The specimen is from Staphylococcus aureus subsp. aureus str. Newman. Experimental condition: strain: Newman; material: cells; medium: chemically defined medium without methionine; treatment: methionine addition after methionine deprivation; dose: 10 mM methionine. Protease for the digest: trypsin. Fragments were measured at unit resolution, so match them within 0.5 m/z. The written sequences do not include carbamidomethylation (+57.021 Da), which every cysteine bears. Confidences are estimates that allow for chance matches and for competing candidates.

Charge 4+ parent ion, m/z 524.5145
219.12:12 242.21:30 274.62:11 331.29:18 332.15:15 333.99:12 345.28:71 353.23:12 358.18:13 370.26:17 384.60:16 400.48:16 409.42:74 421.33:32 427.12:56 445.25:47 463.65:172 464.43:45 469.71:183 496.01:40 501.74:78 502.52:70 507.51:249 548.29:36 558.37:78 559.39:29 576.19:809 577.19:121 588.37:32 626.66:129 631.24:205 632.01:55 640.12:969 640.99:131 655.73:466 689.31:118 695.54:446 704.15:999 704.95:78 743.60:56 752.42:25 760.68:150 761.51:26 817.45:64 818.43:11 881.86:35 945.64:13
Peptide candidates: {"MSDEILQQFEAVKDDKAK": 0.99}
Modified residues: none; Chemical formula: C90H147N23O32S; Calculated mass: 2094.0303 Da; Explained intensity: 73%; Bond coverage: 4 of 17
Interpreted peaks: {"y11^3": 427.12, "b4-H2O": 445.25, "y12-H2O^3": 463.65, "y12^3": 469.71, "y13^3": 507.51, "y5 or b5": 576.19, "y16^3 or b16^3": 626.66, "y11-H2O^2 or y11-NH3^2": 631.24, "y11^2": 640.12, "y17^3": 655.73, "b6": 689.31, "y12^2 or y6": 704.15, "y13^2 or b13^2": 760.68, "b7": 817.45, "b7 M+1": 818.43}